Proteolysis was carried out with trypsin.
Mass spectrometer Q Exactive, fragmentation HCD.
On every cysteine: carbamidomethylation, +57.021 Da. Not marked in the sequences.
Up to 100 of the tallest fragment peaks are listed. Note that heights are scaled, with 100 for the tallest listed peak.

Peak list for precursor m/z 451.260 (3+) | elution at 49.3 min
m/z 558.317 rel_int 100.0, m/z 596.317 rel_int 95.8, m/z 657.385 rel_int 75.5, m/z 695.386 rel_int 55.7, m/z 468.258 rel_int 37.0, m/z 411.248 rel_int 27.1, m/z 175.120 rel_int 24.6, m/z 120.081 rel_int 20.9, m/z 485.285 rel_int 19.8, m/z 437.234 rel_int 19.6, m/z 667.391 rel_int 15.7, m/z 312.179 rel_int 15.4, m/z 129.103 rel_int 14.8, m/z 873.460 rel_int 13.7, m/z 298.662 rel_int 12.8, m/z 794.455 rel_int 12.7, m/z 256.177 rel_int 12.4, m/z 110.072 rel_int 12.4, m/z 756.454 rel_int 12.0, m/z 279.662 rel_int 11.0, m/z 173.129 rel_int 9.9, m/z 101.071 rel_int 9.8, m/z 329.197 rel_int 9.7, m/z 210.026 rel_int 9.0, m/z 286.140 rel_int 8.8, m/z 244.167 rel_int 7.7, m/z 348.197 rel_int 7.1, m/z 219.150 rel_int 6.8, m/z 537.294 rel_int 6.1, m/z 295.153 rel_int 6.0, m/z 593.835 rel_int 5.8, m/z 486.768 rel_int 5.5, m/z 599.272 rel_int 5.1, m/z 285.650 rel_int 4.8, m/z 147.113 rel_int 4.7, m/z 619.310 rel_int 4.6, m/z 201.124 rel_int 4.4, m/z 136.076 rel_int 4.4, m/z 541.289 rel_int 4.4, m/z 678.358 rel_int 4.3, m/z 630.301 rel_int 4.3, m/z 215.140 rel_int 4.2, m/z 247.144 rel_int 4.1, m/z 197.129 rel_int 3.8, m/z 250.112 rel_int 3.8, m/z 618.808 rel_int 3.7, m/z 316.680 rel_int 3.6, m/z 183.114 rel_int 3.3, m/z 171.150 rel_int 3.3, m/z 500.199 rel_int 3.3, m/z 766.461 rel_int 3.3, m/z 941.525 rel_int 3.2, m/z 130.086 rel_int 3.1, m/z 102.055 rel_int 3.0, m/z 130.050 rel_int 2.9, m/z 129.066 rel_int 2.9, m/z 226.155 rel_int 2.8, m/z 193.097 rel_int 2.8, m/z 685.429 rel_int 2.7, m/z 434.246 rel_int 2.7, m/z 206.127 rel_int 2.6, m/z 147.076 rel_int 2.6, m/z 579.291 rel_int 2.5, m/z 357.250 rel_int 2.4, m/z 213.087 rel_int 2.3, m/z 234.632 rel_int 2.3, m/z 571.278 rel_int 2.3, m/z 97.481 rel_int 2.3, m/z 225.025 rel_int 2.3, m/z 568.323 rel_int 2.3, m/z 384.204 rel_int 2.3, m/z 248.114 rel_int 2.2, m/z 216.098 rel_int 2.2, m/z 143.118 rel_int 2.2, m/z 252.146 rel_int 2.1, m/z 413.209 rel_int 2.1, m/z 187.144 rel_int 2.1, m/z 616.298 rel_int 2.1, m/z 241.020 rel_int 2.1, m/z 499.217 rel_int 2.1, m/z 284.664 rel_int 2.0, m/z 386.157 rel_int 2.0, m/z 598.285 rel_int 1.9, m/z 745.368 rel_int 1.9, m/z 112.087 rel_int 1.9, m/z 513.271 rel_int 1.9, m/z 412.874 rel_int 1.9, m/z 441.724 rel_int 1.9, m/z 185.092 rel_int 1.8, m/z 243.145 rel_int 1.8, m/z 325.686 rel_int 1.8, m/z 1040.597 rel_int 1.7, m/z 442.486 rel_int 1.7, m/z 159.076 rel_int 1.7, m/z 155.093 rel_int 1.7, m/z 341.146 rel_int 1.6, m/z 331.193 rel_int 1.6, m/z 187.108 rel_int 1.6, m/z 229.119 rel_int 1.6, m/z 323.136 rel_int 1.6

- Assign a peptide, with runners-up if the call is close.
  RVPDQVVFVHR
How sure: high

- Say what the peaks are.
  101.071 = imm(Q); 110.072 = imm(H); 112.087 = imm(R-NH3); 120.081 = imm(F); 175.120 = y1; 185.092 = internal PD-CO; 197.129 = internal VP; 206.127 = y3^2; 213.087 = internal PD; 219.150 = internal VF-CO; 234.632 = b4^2; 247.144 = internal VF; 256.177 = b2; 279.662 = y4^2; 295.153 = y2-NH3; 298.662 = b5^2; 312.179 = y2; 329.197 = y5^2; 341.146 = internal PDQ; 348.197 = b6^2; 384.204 = internal FVH; 411.248 = y3; 434.246 = y7-NH3^2; 468.258 = b4; 541.289 = y4-NH3; 558.317 = y4; 568.323 = a5; 579.291 = b5-NH3; 596.317 = b5; 657.385 = y5; 667.391 = a6; 678.358 = b6-NH3; 695.386 = b6; 756.454 = y6; 766.461 = a7; 794.455 = b7; 941.525 = b8; 1040.597 = b9